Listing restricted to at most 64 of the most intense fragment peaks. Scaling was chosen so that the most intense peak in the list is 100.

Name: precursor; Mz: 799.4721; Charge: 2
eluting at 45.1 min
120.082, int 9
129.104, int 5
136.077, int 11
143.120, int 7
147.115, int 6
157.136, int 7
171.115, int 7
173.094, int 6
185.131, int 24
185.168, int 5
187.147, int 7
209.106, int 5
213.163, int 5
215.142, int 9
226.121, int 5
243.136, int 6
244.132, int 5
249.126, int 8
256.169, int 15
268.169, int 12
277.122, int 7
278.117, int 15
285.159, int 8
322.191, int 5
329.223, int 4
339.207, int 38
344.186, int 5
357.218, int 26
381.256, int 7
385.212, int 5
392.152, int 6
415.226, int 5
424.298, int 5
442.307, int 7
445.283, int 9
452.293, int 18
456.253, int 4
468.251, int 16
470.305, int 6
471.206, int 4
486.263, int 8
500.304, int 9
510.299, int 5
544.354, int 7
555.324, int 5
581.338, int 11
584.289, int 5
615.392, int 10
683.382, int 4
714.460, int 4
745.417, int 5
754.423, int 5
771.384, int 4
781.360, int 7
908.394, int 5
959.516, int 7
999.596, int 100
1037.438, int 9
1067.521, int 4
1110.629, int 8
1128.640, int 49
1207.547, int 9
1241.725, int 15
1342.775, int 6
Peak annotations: 147.12 y1 +K | 445.28 y4 +QAV | 544.35 y5 +V | 615.39 y6 +A | 714.46 y7 +V | 999.60 y10 +P(ox)TA | 500.30 y10^2 | 1128.64 y11 +E | 1241.73 y12 +I | 1342.78 y13 +T | 185.13 b2 +LA | 256.17 b3 +A | 357.22 b4 +T | 470.31 b5 +I | 129.10 y1-H2O | 1110.63 y11-H2O | 339.21 b4-H2O | 452.29 b5-H2O | 581.34 b6-H2O | 157.14 a2 | 329.22 a4 | 442.31 a5 | 143.12 AV-CO internal | 171.12 AV internal | 173.09 AT internal | 187.15 TI-CO internal | 215.14 TI internal | 226.12 AAT-H2O internal | 243.14 IE internal | 244.13 AAT internal | 344.19 TIE internal | 385.21 P(ox)TAV internal | 415.23 ATIE internal | 456.25 P(ox)TAVA internal | 555.32 P(ox)TAVAV internal
Possible identities:
1. LAATIEP(ox)TAVAVQAVK	fair, 70%
2. something unlisted	speculative, 30%

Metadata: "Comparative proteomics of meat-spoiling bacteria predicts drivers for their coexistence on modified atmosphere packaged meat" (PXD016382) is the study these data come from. The sample: material: bacterial cells; medium: meat simulation medium; time: exponential growth phase. For digestion, trypsin was used. Mass spectrometer Q Exactive HF-X, fragmentation HCD.